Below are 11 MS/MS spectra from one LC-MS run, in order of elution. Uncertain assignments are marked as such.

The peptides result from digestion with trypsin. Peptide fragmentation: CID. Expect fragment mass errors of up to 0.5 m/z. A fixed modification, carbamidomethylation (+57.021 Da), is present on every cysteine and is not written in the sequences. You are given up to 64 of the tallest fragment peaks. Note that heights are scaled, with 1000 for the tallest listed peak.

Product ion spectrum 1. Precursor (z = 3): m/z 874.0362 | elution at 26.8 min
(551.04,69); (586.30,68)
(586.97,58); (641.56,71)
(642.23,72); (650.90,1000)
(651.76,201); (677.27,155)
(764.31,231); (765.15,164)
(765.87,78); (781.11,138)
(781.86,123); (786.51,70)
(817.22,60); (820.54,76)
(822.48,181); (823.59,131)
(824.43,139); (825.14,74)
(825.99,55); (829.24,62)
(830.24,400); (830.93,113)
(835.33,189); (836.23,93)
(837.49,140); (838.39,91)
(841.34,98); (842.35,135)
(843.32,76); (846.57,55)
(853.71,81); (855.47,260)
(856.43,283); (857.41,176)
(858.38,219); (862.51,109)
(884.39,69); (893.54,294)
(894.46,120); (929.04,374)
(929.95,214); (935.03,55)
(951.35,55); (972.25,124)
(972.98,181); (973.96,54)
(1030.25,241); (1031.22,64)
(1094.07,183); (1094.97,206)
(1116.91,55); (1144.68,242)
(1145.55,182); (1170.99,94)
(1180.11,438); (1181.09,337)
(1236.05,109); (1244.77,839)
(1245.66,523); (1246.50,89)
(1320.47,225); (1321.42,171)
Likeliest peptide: KGDKPEGESGDAEPMDAAASN[Deamidated]GATAEN [0.98]
Formula: C103H162N30O48S
Share of listed intensity explained: 49%
Annotated peaks:
586.30,b(12)^2
650.90,b(13)^2
677.27,y(7)
764.31,y(8)
822.48,b(16)^2
830.24,b(26)^3
835.33,y(9)
836.23,y(9)+i
841.34,b(8)
884.39,b(18)-18^2
893.54,b(18)^2
929.04,b(19)^2
1030.25,b(21)^2
1094.07,b(23)^2
1144.68,b(24)^2
1170.99,b(25)-18^2
1180.11,b(25)^2
1244.77,b(26)^2
1320.47,y(14)
1321.42,y(14)+i

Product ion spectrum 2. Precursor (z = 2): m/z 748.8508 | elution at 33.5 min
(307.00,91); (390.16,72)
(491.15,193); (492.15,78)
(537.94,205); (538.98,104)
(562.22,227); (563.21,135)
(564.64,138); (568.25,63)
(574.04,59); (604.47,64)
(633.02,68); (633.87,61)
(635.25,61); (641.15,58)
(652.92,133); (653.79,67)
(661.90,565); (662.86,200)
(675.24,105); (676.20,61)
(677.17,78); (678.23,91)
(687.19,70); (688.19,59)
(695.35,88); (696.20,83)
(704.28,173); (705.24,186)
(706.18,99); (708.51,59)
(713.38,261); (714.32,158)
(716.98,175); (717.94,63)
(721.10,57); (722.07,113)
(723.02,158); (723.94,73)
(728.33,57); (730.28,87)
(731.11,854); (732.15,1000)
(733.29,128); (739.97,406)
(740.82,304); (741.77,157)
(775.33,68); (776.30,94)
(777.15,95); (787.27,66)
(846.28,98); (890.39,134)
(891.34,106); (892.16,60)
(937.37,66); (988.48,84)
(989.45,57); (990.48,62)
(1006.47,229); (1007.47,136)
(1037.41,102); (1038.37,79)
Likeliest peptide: SSN[Deamidated]GLM[Oxidation]NTLATDGAK [0.95]
Formula: C59H101N17O26S
Share of listed intensity explained: 32%
Annotated peaks:
390.16,y(4)
491.15,y(5)
492.15,y(5)+i
562.22,y(6)
604.47,y(12)^2
661.90,y(13)^2
675.24,y(7)
676.20,y(7)+i
704.28,b(7)-17
705.24,y(14)^2
721.10,b(7)
739.97,precursor-18^2
776.30,y(8)
890.39,y(9)
988.48,b(10)-18
1006.47,b(10)
1007.47,b(10)+i
1037.41,y(10)
1038.37,y(10)+i

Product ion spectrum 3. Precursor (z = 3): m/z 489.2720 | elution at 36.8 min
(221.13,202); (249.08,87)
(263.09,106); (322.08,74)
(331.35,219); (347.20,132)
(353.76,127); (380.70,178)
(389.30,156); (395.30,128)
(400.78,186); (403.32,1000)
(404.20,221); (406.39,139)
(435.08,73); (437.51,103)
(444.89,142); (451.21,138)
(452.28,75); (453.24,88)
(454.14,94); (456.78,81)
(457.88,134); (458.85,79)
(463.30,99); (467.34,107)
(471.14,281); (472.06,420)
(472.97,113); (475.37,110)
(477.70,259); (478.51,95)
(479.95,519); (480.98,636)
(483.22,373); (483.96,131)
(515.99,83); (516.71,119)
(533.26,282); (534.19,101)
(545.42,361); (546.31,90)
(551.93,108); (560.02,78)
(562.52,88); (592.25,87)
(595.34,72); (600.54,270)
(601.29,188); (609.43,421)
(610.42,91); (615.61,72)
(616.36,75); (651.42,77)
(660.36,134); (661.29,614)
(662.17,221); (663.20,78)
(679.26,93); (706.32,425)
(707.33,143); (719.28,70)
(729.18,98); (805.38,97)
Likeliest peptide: HIVLENVQN[Deamidated]ASLK [0.95]
Formula: C64H108N18O21
Share of listed intensity explained: 38%
Annotated peaks:
331.35,y(6)^2
347.20,y(3)
353.76,b(6)^2
380.70,y(7)^2
403.32,b(7)^2
463.30,b(4)
467.34,b(8)^2
483.22,precursor-18^3
533.26,y(5)
534.19,y(5)+i
592.25,b(5)
651.42,b(12)-18^2
660.36,b(12)^2
661.29,y(6)
662.17,y(6)+i
706.32,b(6)
707.33,b(6)+i
805.38,b(7)

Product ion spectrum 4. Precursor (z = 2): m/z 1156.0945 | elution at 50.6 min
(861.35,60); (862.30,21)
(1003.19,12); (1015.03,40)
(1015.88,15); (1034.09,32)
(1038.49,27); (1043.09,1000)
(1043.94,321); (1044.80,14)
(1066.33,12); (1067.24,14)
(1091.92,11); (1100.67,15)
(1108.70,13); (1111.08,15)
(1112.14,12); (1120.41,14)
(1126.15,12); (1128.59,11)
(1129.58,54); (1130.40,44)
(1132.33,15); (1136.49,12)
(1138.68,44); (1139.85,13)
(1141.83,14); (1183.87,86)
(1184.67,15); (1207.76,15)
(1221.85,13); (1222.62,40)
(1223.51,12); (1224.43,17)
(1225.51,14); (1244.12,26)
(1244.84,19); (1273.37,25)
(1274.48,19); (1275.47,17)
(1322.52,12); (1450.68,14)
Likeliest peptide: unknown

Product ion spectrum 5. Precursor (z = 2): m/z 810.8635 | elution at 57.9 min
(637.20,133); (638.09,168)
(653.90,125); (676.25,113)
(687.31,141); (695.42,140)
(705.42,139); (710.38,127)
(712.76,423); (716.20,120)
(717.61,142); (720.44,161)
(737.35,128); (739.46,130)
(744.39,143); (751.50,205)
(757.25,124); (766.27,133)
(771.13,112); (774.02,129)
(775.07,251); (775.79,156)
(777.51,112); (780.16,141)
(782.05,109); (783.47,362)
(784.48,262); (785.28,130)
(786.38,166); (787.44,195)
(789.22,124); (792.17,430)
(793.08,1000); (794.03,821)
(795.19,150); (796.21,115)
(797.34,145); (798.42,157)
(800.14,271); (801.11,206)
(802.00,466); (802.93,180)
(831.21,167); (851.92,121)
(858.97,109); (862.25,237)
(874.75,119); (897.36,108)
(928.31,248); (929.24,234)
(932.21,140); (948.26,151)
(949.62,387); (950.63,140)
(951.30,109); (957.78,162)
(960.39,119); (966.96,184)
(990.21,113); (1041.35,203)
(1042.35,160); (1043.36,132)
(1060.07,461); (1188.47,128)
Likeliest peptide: TN[Deamidated]TDFLQYNGDGFK [0.40]
Annotated peaks:
637.20,y(6)
676.25,b(6)-17
800.14,y(7)
802.00,precursor-18^2
928.31,y(8)
1041.35,y(9)
1042.35,y(9)+i
1188.47,y(10)

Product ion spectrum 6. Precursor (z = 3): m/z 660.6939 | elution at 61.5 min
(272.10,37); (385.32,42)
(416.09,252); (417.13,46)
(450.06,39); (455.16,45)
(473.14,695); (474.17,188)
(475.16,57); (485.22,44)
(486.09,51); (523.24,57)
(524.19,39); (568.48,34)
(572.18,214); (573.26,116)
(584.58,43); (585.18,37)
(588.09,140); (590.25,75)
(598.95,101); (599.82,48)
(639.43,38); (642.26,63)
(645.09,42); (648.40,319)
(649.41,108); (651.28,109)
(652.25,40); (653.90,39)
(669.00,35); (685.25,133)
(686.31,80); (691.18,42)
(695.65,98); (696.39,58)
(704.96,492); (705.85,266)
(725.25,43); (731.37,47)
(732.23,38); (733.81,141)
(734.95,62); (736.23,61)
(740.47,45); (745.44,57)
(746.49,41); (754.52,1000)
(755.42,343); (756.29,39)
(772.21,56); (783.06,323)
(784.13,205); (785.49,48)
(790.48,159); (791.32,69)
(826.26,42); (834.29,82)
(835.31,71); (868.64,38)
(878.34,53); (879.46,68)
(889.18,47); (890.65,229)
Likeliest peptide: NEN[Deamidated]GKEVPLTLVLVGPDGK [0.65] / N[Deamidated]ENGKEVPLTLVLVGPDGK [0.30]
Too few site-determining ions to place the modification firmly.
Annotated peaks under the best match:
416.09,y(4)
417.13,y(4)+i
455.16,y(5)-18
473.14,y(5)
474.17,y(5)+i
572.18,y(6)
598.95,b(11)^2
648.40,b(12)^2
685.25,y(7)
704.96,b(13)^2
754.52,b(14)^2
772.21,b(7)
783.06,y(15)^2 or b(15)^2

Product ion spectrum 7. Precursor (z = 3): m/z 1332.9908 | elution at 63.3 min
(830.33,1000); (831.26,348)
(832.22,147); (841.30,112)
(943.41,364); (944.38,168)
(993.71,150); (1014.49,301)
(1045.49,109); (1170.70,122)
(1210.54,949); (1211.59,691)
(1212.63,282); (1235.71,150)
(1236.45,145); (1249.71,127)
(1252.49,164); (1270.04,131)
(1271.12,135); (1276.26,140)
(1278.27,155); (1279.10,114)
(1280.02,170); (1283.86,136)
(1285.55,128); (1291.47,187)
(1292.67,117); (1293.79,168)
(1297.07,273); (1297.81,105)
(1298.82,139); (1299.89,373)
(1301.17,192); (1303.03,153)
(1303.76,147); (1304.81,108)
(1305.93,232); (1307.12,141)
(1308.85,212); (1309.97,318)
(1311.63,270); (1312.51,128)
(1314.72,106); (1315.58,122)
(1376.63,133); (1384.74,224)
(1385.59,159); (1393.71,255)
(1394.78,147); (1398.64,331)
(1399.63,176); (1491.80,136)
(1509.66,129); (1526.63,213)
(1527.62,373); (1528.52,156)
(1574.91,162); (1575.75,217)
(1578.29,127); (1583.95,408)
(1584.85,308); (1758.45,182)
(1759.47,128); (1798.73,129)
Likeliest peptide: IGPVDACKPASN[Deamidated]DICSANNGGVSAIQSTPVALPSEATLGR isolated at M+1 [0.60] / IGPVDACKPASNDICSANN[Deamidated]GGVSAIQSTPVALPSEATLGR isolated at M+1 [0.20]
Annotated peaks under the best match:
830.33,y(8)
831.26,y(8)+i
841.30,b(8)
943.41,y(9)
944.38,y(9)+i
1014.49,y(10)
1210.54,y(12)
1211.59,y(12)+i
1235.71,b(25)^2
1299.89,b(26)^2
1311.63,y(13)
1312.51,y(13)+i
1393.71,b(28)^2
1398.64,y(14)
1399.63,y(14)+i
1491.80,b(30)^2
1509.66,y(15)-17
1526.63,y(15)
1527.62,b(31)^2
1578.29,y(32)^2
1583.95,b(32)^2

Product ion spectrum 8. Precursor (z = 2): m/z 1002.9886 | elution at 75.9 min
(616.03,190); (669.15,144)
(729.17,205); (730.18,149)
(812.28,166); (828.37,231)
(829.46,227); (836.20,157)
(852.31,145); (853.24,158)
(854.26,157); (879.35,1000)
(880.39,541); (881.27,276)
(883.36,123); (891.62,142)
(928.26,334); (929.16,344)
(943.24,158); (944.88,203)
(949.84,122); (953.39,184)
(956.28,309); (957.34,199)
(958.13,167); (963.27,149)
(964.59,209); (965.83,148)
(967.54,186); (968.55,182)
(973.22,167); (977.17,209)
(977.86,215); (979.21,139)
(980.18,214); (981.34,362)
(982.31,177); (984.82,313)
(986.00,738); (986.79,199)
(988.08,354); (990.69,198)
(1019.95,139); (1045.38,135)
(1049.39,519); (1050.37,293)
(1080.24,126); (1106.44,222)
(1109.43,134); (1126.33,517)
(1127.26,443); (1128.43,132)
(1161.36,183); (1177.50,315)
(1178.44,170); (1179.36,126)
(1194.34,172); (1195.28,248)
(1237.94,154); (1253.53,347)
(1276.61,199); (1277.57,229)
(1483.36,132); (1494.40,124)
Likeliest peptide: N[Deamidated]GEWQIVQGLPIDEYSR [0.60]
Annotated peaks:
616.03,b(5)
669.15,y(5)
729.17,b(6)
828.37,b(7)
852.31,y(14)^2
879.35,y(7)
880.39,y(7)+i
956.28,b(8)
957.34,b(8)+i
1049.39,y(9)
1050.37,y(9)+i
1109.43,b(10)-17
1126.33,b(10)
1127.26,b(10)+i
1177.50,y(10)
1178.44,y(10)+i
1276.61,y(11)

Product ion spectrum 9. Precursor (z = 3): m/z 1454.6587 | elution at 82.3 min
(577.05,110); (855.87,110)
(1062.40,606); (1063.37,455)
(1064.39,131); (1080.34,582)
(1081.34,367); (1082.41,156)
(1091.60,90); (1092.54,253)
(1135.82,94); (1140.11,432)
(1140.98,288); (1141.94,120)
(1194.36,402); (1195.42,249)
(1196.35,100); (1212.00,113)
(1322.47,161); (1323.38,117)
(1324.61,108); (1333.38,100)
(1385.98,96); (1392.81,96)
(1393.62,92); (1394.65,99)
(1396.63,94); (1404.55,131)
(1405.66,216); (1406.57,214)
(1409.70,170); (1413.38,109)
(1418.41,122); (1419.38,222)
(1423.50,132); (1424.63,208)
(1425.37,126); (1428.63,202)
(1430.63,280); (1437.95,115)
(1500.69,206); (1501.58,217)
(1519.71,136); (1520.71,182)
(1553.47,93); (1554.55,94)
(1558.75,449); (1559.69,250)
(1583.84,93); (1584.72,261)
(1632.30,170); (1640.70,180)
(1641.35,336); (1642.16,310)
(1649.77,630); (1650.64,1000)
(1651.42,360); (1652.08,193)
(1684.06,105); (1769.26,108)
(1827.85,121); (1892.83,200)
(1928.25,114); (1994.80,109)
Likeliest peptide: TLHGAPAEEGVPQFDTQQYYSTMQQVMQNPQFMAMAER isolated at M+2 [0.85]
Formula: C188H283N51O61S4
Share of listed intensity explained: 40%
Annotated peaks:
577.05,y(5) or b(6)
1062.40,b(11)
1063.37,b(11)+i
1080.34,y(9)
1081.34,y(9)+i
1194.36,y(10)
1195.42,y(10)+i
1322.47,y(11)
1323.38,y(11)+i
1404.55,b(25)^2
1519.71,b(27)^2
1583.84,b(28)^2
1640.70,b(29)^2 or y(27)-18^2
1649.77,y(27)^2
1650.64,b(16)
1892.83,b(33)^2 or y(32)^2
1928.25,b(34)^2

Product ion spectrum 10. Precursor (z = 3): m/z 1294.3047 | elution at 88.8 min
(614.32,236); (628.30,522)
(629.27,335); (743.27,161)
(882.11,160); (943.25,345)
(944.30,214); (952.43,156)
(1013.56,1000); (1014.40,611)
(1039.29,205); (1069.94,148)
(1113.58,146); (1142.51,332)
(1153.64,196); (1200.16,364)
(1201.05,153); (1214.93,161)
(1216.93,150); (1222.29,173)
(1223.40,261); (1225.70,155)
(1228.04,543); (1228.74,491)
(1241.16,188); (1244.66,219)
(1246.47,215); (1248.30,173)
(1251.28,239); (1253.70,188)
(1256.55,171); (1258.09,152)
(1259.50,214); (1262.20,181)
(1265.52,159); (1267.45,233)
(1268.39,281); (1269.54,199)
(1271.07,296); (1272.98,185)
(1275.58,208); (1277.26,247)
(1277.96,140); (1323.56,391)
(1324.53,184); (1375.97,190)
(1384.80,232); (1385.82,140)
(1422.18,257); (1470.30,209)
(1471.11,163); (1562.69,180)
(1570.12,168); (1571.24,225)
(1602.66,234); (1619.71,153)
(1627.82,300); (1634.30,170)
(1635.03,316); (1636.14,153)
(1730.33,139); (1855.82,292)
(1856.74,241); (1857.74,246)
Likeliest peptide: KGEWLPGLASPAYLN[Deamidated]GSLPGDNGFDPLGLAEDPENLR [0.65] / KGEWLPGLASPAYLNGSLPGDN[Deamidated]GFDPLGLAEDPENLR [0.10]
Too few site-determining ions to place the modification firmly.
Annotated peaks under the best match:
614.32,b(5)
628.30,y(5)
743.27,y(6)
943.25,y(8)
944.30,y(8)+i
952.43,b(9)
1013.56,y(19)^2
1039.29,b(10) or y(9)-17
1069.94,y(20)^2
1113.58,y(10) or y(21)^2
1142.51,y(22)^2
1222.29,b(24)^2
1256.55,y(24)^2
1323.56,y(12)
1324.53,y(12)+i
1384.80,b(27)^2
1570.12,b(31)^2
1634.30,y(32)^2
1855.82,b(18)
1856.74,b(18)+i

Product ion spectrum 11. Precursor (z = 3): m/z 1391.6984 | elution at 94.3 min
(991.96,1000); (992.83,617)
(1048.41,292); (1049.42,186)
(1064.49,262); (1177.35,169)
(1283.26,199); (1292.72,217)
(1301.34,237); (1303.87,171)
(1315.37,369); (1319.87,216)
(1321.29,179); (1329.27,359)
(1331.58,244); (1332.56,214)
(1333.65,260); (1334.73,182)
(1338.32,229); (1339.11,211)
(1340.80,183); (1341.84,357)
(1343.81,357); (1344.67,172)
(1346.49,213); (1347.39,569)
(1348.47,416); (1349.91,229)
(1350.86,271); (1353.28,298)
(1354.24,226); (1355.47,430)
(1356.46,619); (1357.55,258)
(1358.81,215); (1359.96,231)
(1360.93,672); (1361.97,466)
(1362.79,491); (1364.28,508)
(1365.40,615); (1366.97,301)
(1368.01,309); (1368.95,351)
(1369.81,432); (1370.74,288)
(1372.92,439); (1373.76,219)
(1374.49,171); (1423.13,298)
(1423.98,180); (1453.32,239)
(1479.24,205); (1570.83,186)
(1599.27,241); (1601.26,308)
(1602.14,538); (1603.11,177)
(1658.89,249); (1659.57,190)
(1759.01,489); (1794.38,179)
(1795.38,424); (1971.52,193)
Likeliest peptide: VEINEASNNPQALLLEAVHSAGYYGALGNSLMAQEATLGR isolated at M+1 [0.50]
Annotated peaks:
1292.72,b(24)^2
1315.37,y(38)^3
1321.29,b(25)^2
1356.46,b(26)^2
1453.32,y(28)^2
1570.83,y(16)-18
1599.27,b(31)^2
1601.26,y(31)^2
1759.01,y(34)^2
1794.38,y(35)^2